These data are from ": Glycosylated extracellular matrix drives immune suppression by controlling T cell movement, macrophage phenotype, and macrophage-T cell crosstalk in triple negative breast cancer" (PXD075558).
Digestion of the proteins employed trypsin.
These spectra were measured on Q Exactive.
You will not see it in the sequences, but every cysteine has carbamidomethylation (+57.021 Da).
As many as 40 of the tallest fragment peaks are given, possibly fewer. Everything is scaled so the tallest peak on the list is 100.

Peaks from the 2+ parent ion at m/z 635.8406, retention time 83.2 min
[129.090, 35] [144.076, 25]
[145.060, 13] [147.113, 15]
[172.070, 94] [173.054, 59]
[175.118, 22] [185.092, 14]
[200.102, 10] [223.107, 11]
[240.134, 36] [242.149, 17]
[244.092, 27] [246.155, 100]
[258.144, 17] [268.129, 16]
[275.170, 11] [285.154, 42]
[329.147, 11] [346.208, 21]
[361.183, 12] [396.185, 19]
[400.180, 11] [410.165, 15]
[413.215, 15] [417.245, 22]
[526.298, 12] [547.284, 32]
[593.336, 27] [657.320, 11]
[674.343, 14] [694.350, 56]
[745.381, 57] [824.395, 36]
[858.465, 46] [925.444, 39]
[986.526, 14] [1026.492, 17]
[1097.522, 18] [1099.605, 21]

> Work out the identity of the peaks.
147.113,y1 +K
275.170,y2 +Q
346.208,y3 +A
417.245,y4 +A
674.343,y6 +QE
745.381,y7 +A
858.465,y8 +L
986.526,y9 +Q
1099.605,y10 +L
172.070,b1 +[Carbamyl]-Q
285.154,b2 +L
413.215,b3 +Q
526.298,b4 +L
258.144,y2-NH3
657.320,y6-NH3
268.129,b2-NH3
396.185,b3-NH3
144.076,a1
200.102,internal AQ
242.149,internal LQ
329.147,internal AQE
400.180,internal AQEA

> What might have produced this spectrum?
[Carbamyl]-QLQLAQEAAQK (high)

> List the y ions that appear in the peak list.
y1, y2, y3, y4, y6, y7, y8, y9 and y10.

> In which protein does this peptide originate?
Plectin (PLEC, Q15149), residues 2172 to 2182.

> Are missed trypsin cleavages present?
No.